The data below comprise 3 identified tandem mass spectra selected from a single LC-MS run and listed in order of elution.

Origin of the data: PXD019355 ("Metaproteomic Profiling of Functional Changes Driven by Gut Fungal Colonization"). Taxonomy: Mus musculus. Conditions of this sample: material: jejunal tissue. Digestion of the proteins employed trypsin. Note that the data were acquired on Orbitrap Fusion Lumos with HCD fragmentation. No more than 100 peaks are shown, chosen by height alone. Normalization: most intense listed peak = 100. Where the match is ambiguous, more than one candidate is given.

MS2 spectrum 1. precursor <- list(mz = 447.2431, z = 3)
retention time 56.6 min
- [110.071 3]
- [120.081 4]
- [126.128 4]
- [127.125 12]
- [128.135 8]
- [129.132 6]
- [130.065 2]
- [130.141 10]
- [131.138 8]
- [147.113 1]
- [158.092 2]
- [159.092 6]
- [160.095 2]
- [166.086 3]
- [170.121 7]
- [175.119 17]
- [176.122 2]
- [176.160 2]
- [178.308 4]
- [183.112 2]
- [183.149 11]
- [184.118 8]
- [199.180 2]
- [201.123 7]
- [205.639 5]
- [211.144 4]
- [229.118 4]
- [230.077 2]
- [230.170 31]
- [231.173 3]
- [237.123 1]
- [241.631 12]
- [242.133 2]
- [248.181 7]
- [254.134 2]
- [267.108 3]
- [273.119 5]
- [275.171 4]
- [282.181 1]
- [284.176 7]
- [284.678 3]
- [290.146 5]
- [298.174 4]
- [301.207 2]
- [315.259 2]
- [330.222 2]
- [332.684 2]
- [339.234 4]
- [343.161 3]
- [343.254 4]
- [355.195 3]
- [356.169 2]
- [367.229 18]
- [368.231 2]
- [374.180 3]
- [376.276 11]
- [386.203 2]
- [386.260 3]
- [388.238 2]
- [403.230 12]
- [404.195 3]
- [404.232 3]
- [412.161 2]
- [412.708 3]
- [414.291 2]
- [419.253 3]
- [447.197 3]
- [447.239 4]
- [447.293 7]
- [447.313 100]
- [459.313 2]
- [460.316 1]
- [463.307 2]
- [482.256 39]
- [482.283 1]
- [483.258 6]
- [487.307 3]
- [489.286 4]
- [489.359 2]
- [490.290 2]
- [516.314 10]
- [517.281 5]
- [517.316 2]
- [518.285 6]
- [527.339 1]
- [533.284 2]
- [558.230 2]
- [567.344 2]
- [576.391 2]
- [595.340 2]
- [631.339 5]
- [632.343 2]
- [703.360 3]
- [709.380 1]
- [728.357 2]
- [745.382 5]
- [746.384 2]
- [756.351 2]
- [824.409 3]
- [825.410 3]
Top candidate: [TMT6plex]-HDLNDLIDR
Confidence in the match: confident
Modified residues: a TMT 6/10/11-plex tag on the N-terminus
Precursor error: -1.5 ppm
Share of listed intensity explained: 53%
Bonds covered: 8 of 8
Source protein: Threonine synthase-like 2 (Thnsl2, Q80W22)
Assignments: 110.07 [immonium H]; 126.13 [reporter]; 127.13 [reporter]; 128.14 [reporter]; 129.13 [reporter]; 130.14 [reporter]; 131.14 [reporter]; 158.09 [y(1)-NH3]; 175.12 [y(1)]; 176.12 [y(1) isotope]; 184.12 [b(1)++]; 201.12 [internal-DL-CO]; 229.12 [internal-DL]; 230.08 [internal-ND]; 230.17 [tag ion]; 231.17 [tag ion isotope]; 241.63 [b(2)++]; 242.13 [b(2)++ isotope]; 273.12 [y(2)-NH3]; 290.15 [y(2)]; 298.17 [b(3)++]; 339.23 [a(1)]; 343.16 [internal-DLN]; 355.20 [b(4)++]; 367.23 [b(1)]; 368.23 [b(1) isotope]; 386.20 [y(3)-NH3]; 403.23 [y(3)]; 404.20 [b(5)-NH3++]; 404.23 [y(3) isotope]; 412.71 [b(5)++]; 482.26 [b(2)]; 483.26 [b(2) isotope]; 516.31 [y(4)]; 517.28 [b(7)-NH3++]; 517.32 [y(4) isotope]; 567.34 [a(3)]; 595.34 [b(3)]; 631.34 [y(5)]; 632.34 [y(5) isotope]; 709.38 [b(4)]; 728.36 [y(6)-NH3]; 745.38 [y(6)]; 746.38 [y(6) isotope]; 824.41 [b(5)]; 825.41 [b(5) isotope]

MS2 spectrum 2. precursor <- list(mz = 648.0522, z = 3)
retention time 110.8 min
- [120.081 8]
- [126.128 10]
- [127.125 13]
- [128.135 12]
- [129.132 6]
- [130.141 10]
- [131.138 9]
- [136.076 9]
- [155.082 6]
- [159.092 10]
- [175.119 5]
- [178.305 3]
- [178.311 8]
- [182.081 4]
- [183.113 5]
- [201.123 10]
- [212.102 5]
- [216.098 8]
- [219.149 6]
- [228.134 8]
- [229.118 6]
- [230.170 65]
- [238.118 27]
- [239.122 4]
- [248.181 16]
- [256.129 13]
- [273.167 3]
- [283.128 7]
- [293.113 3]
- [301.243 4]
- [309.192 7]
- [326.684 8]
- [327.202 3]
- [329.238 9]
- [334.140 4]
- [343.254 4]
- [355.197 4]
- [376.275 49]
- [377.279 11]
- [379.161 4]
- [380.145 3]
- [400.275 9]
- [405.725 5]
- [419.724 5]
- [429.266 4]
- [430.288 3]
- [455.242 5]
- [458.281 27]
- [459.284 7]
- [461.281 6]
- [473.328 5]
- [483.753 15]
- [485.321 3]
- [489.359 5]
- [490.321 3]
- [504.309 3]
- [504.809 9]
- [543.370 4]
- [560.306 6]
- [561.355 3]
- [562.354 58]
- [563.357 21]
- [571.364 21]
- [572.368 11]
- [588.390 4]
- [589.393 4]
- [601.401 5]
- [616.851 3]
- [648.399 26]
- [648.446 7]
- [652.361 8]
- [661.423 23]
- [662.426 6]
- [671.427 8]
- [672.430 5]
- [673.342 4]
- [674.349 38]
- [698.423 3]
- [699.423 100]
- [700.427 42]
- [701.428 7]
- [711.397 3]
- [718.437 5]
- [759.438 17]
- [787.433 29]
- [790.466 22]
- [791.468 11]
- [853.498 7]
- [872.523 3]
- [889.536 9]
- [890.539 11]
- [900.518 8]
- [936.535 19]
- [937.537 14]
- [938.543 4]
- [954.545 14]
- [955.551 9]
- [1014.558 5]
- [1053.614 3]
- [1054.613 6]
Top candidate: [TMT6plex]-VELQPGTVVEVWK[TMT6plex]
Confidence in the match: confident
Modified residues: a TMT 6/10/11-plex tag on the N-terminus and a TMT 6/10/11-plex tag on K13
Precursor error: +0.3 ppm
Share of listed intensity explained: 65%
Bonds covered: 11 of 12
Source protein: Beta-hexosaminidase subunit beta (Hexb, P20060)
Assignments: 126.13 [reporter]; 127.13 [reporter]; 128.14 [reporter]; 129.13 [reporter]; 130.14 [reporter]; 131.14 [reporter]; 155.08 [internal-PG]; 159.09 [immonium W]; 183.11 [internal-TV-H2O]; 201.12 [internal-TV]; 229.12 [internal-VE]; 230.17 [tag ion]; 238.12 [internal-PGT-H2O]; 239.12 [internal-PGT-H2O isotope]; 256.13 [internal-PGT]; 273.17 [y(2)-NH3++]; 301.24 [a(1)]; 329.24 [b(1)]; 355.20 [internal-PGTV]; 376.28 [y(1)]; 377.28 [y(1) isotope]; 430.29 [a(2)]; 458.28 [b(2)]; 459.28 [b(2) isotope]; 543.37 [a(3)]; 562.35 [y(2)]; 563.36 [y(2) isotope]; 571.36 [b(3)]; 572.37 [b(3) isotope]; 661.42 [y(3)]; 662.43 [y(3) isotope]; 671.43 [a(4)]; 672.43 [a(4) isotope]; 699.42 [b(4)]; 700.43 [b(4) isotope]; 701.43 [b(4) 2nd isotope]; 790.47 [y(4)]; 791.47 [y(4) isotope]; 853.50 [b(6)]; 889.54 [y(5)]; 936.54 [b(7)-H2O]; 937.54 [b(7)-H2O isotope]; 938.54 [b(7)-H2O 2nd isotope]; 954.55 [b(7)]; 955.55 [b(7) isotope]; 1053.61 [b(8)]

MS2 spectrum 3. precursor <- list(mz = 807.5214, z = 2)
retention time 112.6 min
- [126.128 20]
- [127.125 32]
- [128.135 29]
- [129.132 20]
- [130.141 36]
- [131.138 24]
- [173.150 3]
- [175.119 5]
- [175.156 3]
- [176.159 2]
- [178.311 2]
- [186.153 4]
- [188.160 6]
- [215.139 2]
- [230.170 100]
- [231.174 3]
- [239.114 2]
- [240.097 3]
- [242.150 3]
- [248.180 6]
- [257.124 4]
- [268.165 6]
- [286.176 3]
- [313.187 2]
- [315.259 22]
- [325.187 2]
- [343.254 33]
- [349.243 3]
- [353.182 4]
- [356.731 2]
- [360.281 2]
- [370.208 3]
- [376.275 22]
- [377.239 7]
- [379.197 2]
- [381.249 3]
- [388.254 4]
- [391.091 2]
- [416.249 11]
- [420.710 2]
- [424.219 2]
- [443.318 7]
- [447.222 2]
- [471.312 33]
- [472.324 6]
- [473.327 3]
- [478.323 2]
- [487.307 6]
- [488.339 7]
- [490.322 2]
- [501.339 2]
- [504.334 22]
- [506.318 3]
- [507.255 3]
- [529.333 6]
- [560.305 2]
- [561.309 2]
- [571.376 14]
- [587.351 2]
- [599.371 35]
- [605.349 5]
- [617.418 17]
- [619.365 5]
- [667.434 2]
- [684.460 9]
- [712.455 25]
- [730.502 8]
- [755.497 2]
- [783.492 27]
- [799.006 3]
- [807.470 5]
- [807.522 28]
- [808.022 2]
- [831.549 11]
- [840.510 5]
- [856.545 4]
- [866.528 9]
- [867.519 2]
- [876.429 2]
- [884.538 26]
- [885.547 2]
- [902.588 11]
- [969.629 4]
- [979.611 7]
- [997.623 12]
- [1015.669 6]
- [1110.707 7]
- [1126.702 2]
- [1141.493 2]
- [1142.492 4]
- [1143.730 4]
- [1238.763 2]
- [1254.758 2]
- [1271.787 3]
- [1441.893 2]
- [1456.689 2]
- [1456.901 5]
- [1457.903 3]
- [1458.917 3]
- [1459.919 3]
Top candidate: [TMT6plex]-LQQLATLIQK[TMT6plex]
Confidence in the match: confident
Modified residues: a TMT 6/10/11-plex tag on the N-terminus and a TMT 6/10/11-plex tag on K10
Precursor error: +0.0 ppm
Share of listed intensity explained: 81%
Bonds covered: 9 of 9
Source protein: Unconventional myosin-Ia (Myo1a, O88329)
Assignments: 126.13 [reporter]; 127.13 [reporter]; 128.14 [reporter]; 129.13 [reporter]; 130.14 [reporter]; 131.14 [reporter]; 215.14 [internal-TL]; 230.17 [tag ion]; 231.17 [tag ion isotope]; 242.15 [internal-QL]; 257.12 [internal-QQ]; 268.17 [internal-LAT-H2O]; 286.18 [internal-LAT]; 313.19 [internal-QLA]; 315.26 [a(1)]; 343.25 [b(1)]; 370.21 [internal-QQL]; 376.28 [y(1)]; 443.32 [a(2)]; 471.31 [b(2)]; 487.31 [y(2)-NH3]; 504.33 [y(2)]; 571.38 [a(3)]; 599.37 [b(3)]; 617.42 [y(3)]; 684.46 [a(4)]; 712.46 [b(4)]; 730.50 [y(4)]; 755.50 [a(5)]; 783.49 [b(5)]; 799.01 [parent-NH3++]; 807.52 [parent++]; 808.02 [parent++ isotope]; 831.55 [y(5)]; 856.55 [a(6)]; 866.53 [b(6)-H2O]; 867.52 [b(6)-NH3]; 884.54 [b(6)]; 885.55 [b(6) isotope]; 902.59 [y(6)]; 969.63 [a(7)]; 979.61 [b(7)-H2O]; 997.62 [b(7)]; 1015.67 [y(7)]; 1110.71 [b(8)]; 1126.70 [y(8)-NH3]; 1143.73 [y(8)]; 1238.76 [b(9)]; 1254.76 [y(9)-NH3]; 1271.79 [y(9)]